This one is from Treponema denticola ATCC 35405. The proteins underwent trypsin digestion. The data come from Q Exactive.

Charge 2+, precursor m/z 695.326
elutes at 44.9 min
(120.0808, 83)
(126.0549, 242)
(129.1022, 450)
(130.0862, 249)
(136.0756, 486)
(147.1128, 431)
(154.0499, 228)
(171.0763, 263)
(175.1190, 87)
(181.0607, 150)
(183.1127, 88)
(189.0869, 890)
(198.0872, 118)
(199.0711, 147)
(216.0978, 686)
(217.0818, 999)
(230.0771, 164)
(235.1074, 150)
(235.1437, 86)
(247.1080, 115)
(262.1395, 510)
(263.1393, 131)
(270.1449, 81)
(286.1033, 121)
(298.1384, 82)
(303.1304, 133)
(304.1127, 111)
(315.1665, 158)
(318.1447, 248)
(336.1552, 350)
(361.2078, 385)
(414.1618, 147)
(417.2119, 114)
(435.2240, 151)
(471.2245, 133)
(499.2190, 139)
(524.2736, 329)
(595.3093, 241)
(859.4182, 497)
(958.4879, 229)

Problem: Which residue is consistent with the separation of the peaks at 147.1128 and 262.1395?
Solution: The distance between the peaks is 115.0267, which fits the residue mass of aspartate (D), 115.0269.

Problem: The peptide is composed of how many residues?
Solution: The peptide is 12 residues long.

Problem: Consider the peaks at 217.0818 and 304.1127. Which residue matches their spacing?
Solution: The gap is 87.0309, which matches serine (S), residue mass 87.0320.

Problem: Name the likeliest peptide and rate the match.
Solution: SESQVYTAYVDK - strong

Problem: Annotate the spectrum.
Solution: y1 at 147.1128 | y2 at 262.1395 | y3 at 361.2078 | y4 at 524.2736 | y5 at 595.3093 | y7 at 859.4182 | y8 at 958.4879 | b2 at 217.0818 | b3 at 304.1127 | y1-H2O at 129.1022 | y1-NH3 at 130.0862 | b2-H2O at 199.0711 | b3-H2O at 286.1033 | b4-H2O at 414.1618 | a2 at 189.0869 | SQ-H2O internal at 198.0872 | SQ internal at 216.0978 | AY internal at 235.1074 | VY-CO internal at 235.1437 | VY internal at 263.1393 | SQV internal at 315.1665 | YTA-H2O internal at 318.1447 | YTA internal at 336.1552 | VYTA internal at 435.2240 | YTAY internal at 499.2190 | imm Y at 136.0756